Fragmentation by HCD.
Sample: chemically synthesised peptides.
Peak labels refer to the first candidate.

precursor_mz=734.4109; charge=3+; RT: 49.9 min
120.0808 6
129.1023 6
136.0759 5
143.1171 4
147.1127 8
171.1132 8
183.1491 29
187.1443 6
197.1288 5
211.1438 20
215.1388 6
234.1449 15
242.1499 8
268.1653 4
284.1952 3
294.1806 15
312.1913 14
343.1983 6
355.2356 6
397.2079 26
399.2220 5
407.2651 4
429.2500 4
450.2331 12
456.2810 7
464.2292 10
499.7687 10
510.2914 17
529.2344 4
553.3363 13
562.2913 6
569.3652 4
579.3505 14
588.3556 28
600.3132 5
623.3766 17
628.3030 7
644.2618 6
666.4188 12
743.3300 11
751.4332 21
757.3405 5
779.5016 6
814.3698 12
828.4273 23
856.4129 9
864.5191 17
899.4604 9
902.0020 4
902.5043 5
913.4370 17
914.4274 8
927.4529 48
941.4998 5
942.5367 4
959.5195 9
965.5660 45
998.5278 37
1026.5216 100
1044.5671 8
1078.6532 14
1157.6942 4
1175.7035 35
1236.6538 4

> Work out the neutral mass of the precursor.
First m/z − 1.00728, then × 3: 2200.211 Da.

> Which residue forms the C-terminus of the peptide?
The residue is lysine (K).

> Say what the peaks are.
y1 +K 147.1127; y2 +S 234.1449; y3 +Y 397.2079; y4 +I 510.2914; y5 +I 623.3766; y5++ 312.1913; y6 +Q 751.4332; y7 +L 864.5191; y8 +T 965.5660; y9 +L 1078.6532; y10 +P 1175.7035; y10++ 588.3556; y16++ 902.0020; y17++ +D 959.5195; y19++ +GI 1044.5671; b2 +LG 171.1132; b3 +I 284.1952; b4 +D 399.2220; b8 856.4129; b9 +A 927.4529; b9++ 464.2292; b10 +V 1026.5216; b11++ +P 562.2913; b12 +L 1236.6538; y1-H2O 129.1023; y10-H2O 1157.6942; y10-H2O++ 579.3505; a2 143.1171; a9 899.4604; a10 998.5278; internal PL-CO 183.1491; internal LT-CO 187.1443; internal VP 197.1288; internal PL 211.1438; internal LT 215.1388; internal LQ 242.1499; internal AVP 268.1653; internal TLQ 343.1983; internal LQI 355.2356; internal LTLQ 456.2810; internal PLTLQ 553.3363; internal PLTLQI 666.4188; Imm-Y 136.0759; y16++ M+1 902.5043

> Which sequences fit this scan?
LGIDGDREAVPLTLQIIYSK [99%]

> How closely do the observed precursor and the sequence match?
The error is +0.2 ppm, given a calculated m/z of 734.4107.

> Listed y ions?
y1, y2, y3, y4, y5, y6, y7, y8, y9, y10, y16, y17 and y19.

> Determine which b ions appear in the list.
b2, b3, b4, b8, b9, b10, b11 and b12.

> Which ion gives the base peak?
Peak at m/z 1026.5216, assigned b10: the first 10 residues (LGIDGDREAV), charge 1+.